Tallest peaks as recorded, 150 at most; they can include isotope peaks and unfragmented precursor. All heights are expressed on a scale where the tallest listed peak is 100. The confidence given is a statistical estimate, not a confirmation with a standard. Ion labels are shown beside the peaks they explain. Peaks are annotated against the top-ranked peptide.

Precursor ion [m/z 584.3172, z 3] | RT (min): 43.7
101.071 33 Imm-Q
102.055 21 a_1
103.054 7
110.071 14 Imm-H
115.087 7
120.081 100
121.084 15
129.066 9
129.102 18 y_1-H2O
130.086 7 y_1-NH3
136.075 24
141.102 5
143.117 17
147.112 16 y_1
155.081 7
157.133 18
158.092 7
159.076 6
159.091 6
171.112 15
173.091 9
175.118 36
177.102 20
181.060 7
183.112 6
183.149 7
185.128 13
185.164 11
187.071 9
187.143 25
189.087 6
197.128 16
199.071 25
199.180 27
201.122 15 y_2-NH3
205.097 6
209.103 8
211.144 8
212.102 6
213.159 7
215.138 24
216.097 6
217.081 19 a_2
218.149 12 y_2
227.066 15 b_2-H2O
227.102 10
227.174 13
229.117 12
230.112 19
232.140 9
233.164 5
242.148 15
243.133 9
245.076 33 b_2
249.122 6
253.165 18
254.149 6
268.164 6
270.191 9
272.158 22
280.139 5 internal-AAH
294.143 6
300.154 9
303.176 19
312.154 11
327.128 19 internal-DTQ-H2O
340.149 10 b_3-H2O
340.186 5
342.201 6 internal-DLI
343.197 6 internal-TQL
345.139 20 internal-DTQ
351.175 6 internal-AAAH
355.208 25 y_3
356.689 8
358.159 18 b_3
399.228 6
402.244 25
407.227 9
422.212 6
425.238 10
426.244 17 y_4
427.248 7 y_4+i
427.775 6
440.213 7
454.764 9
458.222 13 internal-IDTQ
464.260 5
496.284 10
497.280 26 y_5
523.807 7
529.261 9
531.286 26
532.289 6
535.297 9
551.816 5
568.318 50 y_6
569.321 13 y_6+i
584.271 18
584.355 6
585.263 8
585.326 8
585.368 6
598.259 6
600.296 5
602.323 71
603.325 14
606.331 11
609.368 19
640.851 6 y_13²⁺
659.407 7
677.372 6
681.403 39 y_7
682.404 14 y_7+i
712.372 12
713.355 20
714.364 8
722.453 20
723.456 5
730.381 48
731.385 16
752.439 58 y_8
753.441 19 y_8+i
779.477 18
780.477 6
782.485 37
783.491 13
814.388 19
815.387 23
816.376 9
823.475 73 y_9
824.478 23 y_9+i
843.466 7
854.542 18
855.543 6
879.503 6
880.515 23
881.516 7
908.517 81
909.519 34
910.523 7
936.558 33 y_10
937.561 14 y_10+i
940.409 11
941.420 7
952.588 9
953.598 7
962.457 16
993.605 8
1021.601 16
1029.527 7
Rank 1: EDLIDTQLAALAAAHAK
Estimated confidence: 0.99
PTMs: none; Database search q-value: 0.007; Precursor neutral mass: 1749.930 Da

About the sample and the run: Experimental condition: organism: Homo sapiens; material: ancient dental calculus; protein fraction: insoluble (GuHCl). Peptides were generated by digestion with trypsin.